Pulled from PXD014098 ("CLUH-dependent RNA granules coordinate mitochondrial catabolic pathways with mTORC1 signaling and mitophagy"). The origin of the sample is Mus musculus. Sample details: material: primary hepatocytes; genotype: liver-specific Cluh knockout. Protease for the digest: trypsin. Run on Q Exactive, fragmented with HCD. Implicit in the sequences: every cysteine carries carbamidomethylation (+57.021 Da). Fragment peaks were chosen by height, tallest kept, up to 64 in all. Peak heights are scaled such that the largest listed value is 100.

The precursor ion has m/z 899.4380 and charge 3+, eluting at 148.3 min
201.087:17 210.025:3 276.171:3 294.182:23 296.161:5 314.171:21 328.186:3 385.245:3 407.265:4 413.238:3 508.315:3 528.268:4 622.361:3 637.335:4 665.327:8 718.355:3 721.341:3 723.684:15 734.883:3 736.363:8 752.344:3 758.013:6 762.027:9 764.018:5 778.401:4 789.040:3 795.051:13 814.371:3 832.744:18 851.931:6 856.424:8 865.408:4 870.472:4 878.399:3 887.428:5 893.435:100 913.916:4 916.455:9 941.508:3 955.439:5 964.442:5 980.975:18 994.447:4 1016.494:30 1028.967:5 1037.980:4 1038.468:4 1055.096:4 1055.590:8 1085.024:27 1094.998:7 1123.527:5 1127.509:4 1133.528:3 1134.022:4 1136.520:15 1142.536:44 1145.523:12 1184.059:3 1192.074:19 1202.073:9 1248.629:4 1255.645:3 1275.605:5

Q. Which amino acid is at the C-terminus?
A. The residue is lysine (K).

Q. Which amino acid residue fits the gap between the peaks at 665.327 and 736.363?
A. They sit 71.036 apart, and that matches alanine (A) (residue mass 71.037).

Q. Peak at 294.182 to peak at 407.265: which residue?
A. The gap amounts to 113.083; the matching residue is leucine or isoleucine (L/I) at residue mass 113.084.

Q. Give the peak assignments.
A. 294.182 -> y2 +FK, 407.265 -> y3 +L, 508.315 -> y4 +T, 622.361 -> y5 +N, 870.472 -> y7 +TF, 941.508 -> y8 +A, 1255.645 -> y11 +GEQ, 734.883 -> y13 2+ +GR, 778.401 -> y14 2+ +S, 851.931 -> y15 2+ +F, 916.455 -> y16 2+ +E, 980.975 -> y17 2+ +E, 1016.494 -> y18 2+ +A, 1085.024 -> y19 2+ +H, 1142.536 -> y20 2+ +D, 1192.074 -> y21 2+ +V, 795.051 -> y21 3+, 832.744 -> y22 3+ +L, 856.424 -> y23 3+ +A, 201.087 -> b2 +EA, 314.171 -> b3 +L, 413.238 -> b4 +V, 528.268 -> b5 +D, 665.327 -> b6 +H, 736.363 -> b7 +A, 865.408 -> b8 +E, 994.447 -> b9 +E, 721.341 -> b13 2+, 814.371 -> b15 2+ +GE, 878.399 -> b16 2+ +Q, 913.916 -> b17 2+ +A, 964.442 -> b18 2+ +T, 1037.980 -> b19 2+ +F, 1094.998 -> b20 2+ +N, 1145.523 -> b21 2+ +T, 1202.073 -> b22 2+ +L, 1275.605 -> b23 2+ +F, 276.171 -> y2-H2O, 1133.528 -> y20-H2O 2+, 1134.022 -> y20-NH3 2+, 296.161 -> b3-H2O, 718.355 -> b7-H2O, 955.439 -> b18-H2O 2+, 1028.967 -> b19-H2O 2+, 1136.520 -> b21-H2O 2+, 385.245 -> a4, 637.335 -> a6, 893.435 -> parent-H2O 3+, 328.186 -> LVD internal

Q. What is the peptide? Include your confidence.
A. EALVDHAEEFSGRGEQATFNTLFK - high